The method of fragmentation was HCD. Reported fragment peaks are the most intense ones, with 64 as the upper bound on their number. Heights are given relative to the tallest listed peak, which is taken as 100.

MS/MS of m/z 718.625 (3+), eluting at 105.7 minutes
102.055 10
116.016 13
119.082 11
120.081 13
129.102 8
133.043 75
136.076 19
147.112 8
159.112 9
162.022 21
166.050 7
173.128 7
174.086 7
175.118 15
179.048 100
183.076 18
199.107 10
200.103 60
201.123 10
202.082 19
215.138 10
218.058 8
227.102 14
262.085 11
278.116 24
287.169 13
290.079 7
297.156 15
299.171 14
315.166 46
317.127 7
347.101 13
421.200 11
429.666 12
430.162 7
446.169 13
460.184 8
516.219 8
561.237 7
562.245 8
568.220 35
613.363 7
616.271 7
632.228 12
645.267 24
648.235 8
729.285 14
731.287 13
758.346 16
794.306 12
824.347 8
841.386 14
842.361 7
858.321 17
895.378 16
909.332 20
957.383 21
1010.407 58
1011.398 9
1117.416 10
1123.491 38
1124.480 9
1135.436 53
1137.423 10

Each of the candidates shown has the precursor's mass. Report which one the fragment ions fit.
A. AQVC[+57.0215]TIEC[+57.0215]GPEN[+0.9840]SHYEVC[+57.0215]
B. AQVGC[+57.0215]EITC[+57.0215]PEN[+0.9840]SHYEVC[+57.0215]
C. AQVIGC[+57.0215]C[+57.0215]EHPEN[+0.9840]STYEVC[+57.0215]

B - AQVGC[+57.0215]EITC[+57.0215]PEN[+0.9840]SHYEVC[+57.0215]. In terms of matched b and y ions, the counts are 8 for A, 12 for B and 4 for C.

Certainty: 99%
Ion assignments: {"179.048": "y1", "278.116": "y2", "794.306": "y6", "909.332": "y7", "1135.436": "y9", "568.220": "y9^2+", "648.235": "y10^2+", "200.103": "b2", "299.171": "b3", "516.219": "b5", "645.267": "b6", "758.346": "b7", "446.169": "y7-H2O^2+", "1117.416": "y9-H2O", "183.076": "b2-NH3", "841.386": "b8-H2O", "842.361": "b8-NH3", "199.107": "internal PE-CO", "215.138": "internal IT", "218.058": "internal GC[+57.0215]", "227.102": "internal PE", "262.085": "internal TC[+57.0215]", "290.079": "internal C[+57.0215]E", "317.127": "internal VGC[+57.0215]", "347.101": "internal GC[+57.0215]E", "460.184": "internal GC[+57.0215]EI", "729.285": "internal PEN[+0.9840]SHY", "102.055": "E immonium", "133.043": "C(cam) immonium", "136.076": "Y immonium"}